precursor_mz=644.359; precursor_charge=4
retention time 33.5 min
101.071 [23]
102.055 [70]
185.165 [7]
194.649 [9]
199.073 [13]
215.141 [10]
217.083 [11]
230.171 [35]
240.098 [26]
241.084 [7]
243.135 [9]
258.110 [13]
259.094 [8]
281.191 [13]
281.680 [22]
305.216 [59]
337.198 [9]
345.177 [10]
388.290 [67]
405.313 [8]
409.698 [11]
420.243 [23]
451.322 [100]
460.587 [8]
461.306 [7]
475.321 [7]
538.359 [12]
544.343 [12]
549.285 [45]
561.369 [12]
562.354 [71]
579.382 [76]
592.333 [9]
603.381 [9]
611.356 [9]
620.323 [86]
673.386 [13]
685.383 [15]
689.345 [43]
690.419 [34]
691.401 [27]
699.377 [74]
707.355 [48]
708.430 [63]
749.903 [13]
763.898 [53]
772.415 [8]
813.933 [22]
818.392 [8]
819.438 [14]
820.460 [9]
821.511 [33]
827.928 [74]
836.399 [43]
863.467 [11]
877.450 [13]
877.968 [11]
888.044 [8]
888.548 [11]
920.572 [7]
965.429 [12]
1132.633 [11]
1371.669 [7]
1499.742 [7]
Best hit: (tmtpro)-DEASEEK(tmtpro)EQVLEQK(tmtpro)
Certainty: near certain
Modified residues: a TMTpro tag on the N-terminus, a TMTpro tag on K7 and a TMTpro tag on K14 | Calculated monoisotopic mass: 2573.4006 Da | Matched intensity: 74% | Order taken from the database: E6-K7
Labelled peaks:
101.07 → imm(Q)
102.06 → imm(E)
199.07 → int(SE-H2O)
215.14 → int(LE-CO)
217.08 → int(SE)
240.10 → int(EQ-H2O)
241.08 → int(EE-H2O)
243.14 → int(LE)
258.11 → int(EQ)
259.09 → int(EE)
281.68 → y2-NH3²⁺
305.22 → cleaved tag
420.24 → b1
451.32 → y1
549.29 → b2
561.37 → y2-H2O
562.35 → y2-NH3
579.38 → y2
592.33 → a3
620.32 → b3
689.35 → b4-H2O
690.42 → y3-H2O
691.40 → y3-NH3
699.38 → b7²⁺
707.36 → b4
708.43 → y3
763.90 → b8²⁺
818.39 → b5-H2O
821.51 → y4
827.93 → b9²⁺
836.40 → b5
920.57 → y5

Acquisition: Material from Mus musculus was analysed. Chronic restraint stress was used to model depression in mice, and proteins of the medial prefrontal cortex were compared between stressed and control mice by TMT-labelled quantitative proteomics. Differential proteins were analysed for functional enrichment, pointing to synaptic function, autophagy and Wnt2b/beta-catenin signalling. Sample conditions: material: medial prefrontal cortex. Proteins were cut into peptides with trypsin. Spectrometer: Orbitrap Fusion Lumos.